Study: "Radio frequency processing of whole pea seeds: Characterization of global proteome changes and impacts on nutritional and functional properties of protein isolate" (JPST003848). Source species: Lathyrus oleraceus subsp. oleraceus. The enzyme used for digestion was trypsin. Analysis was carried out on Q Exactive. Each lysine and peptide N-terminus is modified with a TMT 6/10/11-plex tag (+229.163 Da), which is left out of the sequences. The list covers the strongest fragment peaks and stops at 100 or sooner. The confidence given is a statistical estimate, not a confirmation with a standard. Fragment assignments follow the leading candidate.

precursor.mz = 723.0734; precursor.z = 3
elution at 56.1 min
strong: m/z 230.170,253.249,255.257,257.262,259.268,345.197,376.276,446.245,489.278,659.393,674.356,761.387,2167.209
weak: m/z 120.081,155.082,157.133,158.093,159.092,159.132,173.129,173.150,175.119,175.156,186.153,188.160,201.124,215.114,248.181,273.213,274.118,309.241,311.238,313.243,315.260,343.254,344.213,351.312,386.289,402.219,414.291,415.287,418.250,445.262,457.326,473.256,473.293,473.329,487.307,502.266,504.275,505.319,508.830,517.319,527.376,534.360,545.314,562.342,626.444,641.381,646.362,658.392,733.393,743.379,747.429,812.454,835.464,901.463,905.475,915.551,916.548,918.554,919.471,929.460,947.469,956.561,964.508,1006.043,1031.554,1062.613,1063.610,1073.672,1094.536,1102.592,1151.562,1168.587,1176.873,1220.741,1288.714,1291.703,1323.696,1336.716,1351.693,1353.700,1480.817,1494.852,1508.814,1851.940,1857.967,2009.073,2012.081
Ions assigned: 230.170 tag ion, 659.393 y4, 2167.209 precursor, 674.356 b4, 761.387 b5, 446.245 b2, 345.197 b1, 376.276 y1, 1480.817 a9, 545.314 b3, 947.469 b6, 919.471 a6, 1073.672 y6, 1508.814 b9, 418.250 a2, 517.319 a3, 1220.741 y7, 159.092 immonium W, 1094.536 b7, 562.342 y3, 646.362 a4, 929.460 b6-H2O, 743.379 b5-H2O, 733.393 a5, 120.081 immonium F, 505.319 y2, 747.429 y9++, 1151.562 b8, 508.830 y5++, 641.381 y4-H2O, 487.307 y2-H2O
Peptide call: DTVESWFGKPGEK, secure, 99%
Chemical formula: C91[13C]12H158N19[15N]3O28; Calculated monoisotopic mass: 2166.1930 Da; Mass error: +2.5 ppm; Matched intensity: 42%; Backbone bonds with an ion: 12 of 12; Protein: Low-temperature-induced 65 kDa protein (KIW84_012911, A0A9D5BIT4); Residues: 1008-1020; Neutral mass: 2166.198 Da; Stretches of unproven order: none